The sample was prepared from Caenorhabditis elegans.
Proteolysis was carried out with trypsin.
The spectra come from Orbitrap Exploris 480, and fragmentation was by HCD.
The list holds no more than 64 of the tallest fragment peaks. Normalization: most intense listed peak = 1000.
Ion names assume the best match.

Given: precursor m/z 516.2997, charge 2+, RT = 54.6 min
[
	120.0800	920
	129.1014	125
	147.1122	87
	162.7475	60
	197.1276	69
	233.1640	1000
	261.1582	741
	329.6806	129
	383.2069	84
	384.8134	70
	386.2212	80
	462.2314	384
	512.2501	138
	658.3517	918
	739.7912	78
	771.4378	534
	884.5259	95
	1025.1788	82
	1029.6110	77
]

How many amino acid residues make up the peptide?
Residues: 8.

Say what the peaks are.
immonium F 120.0800, y1-18 129.1014, y1 147.1122, internal-PV 197.1276, a2 233.1640, b2 261.1582, y5^2 329.6806, internal-PVW 383.2069, y6^2 386.2212, y3 462.2314, internal-PVWE 512.2501, y5 658.3517, y6 771.4378, y7 884.5259

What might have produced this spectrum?
FLLPVWEK [confident]

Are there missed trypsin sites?
None were missed.

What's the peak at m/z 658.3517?
The peak at m/z 658.3517 comes from y5, that is, the last 5 residues (PVWEK), charge 1+.

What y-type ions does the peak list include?
y1, y3, y5, y6 and y7.